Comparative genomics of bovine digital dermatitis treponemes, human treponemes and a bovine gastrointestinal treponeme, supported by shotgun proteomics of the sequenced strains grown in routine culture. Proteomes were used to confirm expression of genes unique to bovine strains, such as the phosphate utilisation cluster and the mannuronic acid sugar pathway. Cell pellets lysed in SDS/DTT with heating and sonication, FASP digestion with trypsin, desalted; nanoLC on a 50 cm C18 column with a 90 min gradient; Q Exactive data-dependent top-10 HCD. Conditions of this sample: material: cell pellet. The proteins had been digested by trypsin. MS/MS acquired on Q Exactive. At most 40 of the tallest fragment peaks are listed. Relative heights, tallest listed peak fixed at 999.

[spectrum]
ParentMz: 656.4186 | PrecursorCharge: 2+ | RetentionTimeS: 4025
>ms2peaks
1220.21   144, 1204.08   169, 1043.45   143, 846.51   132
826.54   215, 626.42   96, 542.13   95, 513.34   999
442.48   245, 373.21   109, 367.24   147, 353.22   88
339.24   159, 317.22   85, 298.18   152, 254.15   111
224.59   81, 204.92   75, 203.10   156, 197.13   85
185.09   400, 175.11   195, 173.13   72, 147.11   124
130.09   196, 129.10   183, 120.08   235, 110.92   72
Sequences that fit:
  TTLGISLIPVGIK (prob. 0.99)
Elemental formula: C61H110N14O17
Theoretical neutral mass: 1310.8173 Da
Precursor mass error: +4.0 ppm
Matched intensity: 63%
From protein: Xanthine permease (HMPREF9195_00174, A0AA87NTC7)
Protein positions: 151-163
Observed mass: 1310.823 Da
Cleavage: one end was not made by the enzyme
Fragment assignments: y1 (147.11); y3 (317.22); y5 (513.34); y6 (626.42); y8 (826.54); b2 (203.10); b4 (373.21); y1-H2O (129.10); y1-NH3 (130.09); b2-H2O (185.09); b3-H2O (298.18); a2 (175.11); internal-PV (197.13); internal-PVG (254.15)